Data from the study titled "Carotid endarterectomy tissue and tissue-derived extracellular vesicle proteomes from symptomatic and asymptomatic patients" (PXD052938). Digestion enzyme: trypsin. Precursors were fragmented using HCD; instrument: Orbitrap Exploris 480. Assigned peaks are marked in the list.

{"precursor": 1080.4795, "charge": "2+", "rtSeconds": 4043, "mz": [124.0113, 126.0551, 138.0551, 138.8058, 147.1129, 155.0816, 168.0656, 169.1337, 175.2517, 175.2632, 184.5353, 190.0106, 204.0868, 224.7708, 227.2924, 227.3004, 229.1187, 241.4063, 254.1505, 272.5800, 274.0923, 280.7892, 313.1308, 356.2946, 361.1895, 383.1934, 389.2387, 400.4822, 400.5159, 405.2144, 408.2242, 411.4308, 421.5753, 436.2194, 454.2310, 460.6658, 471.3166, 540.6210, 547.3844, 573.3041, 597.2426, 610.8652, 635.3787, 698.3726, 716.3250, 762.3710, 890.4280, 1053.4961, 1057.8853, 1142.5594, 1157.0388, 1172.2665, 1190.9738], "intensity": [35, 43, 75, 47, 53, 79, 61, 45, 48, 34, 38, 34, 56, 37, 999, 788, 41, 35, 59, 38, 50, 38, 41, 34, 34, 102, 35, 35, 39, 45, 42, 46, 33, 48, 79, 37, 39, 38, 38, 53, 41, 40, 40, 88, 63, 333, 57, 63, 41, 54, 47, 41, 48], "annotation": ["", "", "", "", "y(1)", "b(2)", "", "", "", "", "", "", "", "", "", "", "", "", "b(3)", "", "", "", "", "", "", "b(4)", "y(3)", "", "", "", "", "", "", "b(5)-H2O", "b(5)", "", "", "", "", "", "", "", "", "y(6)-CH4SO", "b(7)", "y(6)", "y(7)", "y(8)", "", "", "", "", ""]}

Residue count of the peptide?
Residue count: 18.

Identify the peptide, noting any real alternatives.
GPVEAFDFDEYQPEM[+15.9949]LEK [strong, 90%]; GPVEAFDFDEYQP[+15.9949]EMLEK [very weak, 10%]
The doubt is over which residue is modified.

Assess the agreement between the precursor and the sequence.
The m/z calculates to 1080.4775, so the error is +1.8 ppm.